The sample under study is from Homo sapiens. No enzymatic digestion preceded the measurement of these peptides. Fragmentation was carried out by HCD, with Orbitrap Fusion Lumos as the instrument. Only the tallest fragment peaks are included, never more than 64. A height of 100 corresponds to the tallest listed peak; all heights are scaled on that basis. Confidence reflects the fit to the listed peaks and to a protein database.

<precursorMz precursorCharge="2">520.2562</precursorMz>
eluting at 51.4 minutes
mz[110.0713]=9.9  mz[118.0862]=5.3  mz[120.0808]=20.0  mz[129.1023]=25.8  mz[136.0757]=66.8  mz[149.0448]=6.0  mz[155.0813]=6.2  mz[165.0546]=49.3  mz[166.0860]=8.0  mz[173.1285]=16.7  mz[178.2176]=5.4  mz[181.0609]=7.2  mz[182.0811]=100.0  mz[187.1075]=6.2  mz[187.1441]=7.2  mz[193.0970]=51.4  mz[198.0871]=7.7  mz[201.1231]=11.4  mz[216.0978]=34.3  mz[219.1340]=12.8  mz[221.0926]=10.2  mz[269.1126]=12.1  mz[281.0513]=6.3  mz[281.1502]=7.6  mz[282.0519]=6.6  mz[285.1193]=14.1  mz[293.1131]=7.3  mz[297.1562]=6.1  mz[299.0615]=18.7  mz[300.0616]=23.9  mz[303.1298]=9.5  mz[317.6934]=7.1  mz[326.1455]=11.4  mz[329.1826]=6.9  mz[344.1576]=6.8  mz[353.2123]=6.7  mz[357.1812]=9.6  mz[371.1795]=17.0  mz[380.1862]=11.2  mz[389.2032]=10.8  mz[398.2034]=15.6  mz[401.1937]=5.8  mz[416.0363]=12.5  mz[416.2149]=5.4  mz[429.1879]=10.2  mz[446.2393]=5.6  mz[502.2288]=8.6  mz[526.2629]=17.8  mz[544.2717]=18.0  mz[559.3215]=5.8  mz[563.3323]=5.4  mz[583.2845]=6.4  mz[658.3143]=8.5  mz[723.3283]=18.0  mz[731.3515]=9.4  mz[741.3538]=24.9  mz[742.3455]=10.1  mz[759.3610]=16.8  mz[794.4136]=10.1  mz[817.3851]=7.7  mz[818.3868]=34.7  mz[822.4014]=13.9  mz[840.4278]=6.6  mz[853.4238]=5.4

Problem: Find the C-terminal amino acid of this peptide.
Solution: Tyrosine, written Y.

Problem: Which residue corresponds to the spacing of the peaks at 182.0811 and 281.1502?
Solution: Delta = 99.0691; match: valine (V) (residue mass 99.0684).

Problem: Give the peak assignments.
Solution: 182.0811 y1 +Y, 281.1502 y2 +V, 216.0978 b2 +SQ, 303.1298 b3 +S, 416.2149 b4 +I, 544.2717 b5 +Q, 658.3143 b6 +N, 759.3610 b7 +T, 198.0871 b2-H2O, 285.1193 b3-H2O, 398.2034 b4-H2O, 526.2629 b5-H2O, 741.3538 b7-H2O, 840.4278 b8-H2O, 326.1455 int QNT-H2O, 329.1826 int QSI, 344.1576 int QNT, 136.0757 immonium Y

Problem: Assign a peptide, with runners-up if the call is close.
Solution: SQSIQNTVY (secure, 99%)

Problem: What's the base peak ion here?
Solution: m/z 182.0811 represents y1, namely the last residue (Y), charge 1+.

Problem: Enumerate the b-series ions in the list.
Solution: b2, b3, b4, b5, b6 and b7.

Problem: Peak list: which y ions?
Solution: y1 and y2.